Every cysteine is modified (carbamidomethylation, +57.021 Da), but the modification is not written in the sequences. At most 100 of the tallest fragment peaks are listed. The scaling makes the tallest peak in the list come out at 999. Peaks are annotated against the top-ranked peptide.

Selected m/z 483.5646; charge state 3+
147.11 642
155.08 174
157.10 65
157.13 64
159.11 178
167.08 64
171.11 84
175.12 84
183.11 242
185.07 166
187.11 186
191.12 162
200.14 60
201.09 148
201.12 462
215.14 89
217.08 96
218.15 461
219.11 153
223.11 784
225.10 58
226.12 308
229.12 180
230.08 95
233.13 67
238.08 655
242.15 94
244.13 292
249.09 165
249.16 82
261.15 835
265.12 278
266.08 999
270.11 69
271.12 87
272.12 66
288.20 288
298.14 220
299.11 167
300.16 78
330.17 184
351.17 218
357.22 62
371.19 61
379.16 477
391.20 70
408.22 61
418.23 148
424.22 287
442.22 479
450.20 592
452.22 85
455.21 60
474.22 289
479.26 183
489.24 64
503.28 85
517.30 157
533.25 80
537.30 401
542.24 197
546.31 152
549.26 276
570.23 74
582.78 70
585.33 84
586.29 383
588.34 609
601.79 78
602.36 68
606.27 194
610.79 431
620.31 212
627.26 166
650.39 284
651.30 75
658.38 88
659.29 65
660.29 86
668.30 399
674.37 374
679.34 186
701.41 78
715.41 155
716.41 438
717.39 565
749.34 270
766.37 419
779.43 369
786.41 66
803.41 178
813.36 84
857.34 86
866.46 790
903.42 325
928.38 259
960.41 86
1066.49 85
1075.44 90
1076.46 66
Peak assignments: y1+ +K at 147.11 | y2+ +N at 261.15 | y3+ +F at 408.22 | y4+ +A at 479.26 | y6+ +AE at 679.34 | y7+ +S at 766.37 | y8+ +H at 903.42 | y8++ at 452.22 | y9+ +Y at 1066.49 | y11++ +GP at 610.79 | y12++ +D at 668.30 | b2+ +ID at 229.12 | y2-NH3+ at 244.13 | y3-NH3+ at 391.20 | y7-NH3+ at 749.34 | y11-H2O++ at 601.79 | a2+ at 201.12 | int. DGP at 270.11 | int. AEA at 272.12
Best candidate: IDGPYHSAEAFNK (prob. 99%)
Calculated mass: 1447.6732 Da | Explained intensity: 23% | Source protein: Putative dehydrogenase (Bd3161, Q6MIJ5) | Measured neutral mass: 1447.672 Da

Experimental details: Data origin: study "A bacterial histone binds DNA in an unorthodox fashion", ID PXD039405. Sample details: organism: Bdellovibrio bacteriovorus; material: cells; extract: whole cell extract; method: Q Exactive, HCD, 120 min gradient. Enzymatic digestion was performed using trypsin. Fragmentation | HCD.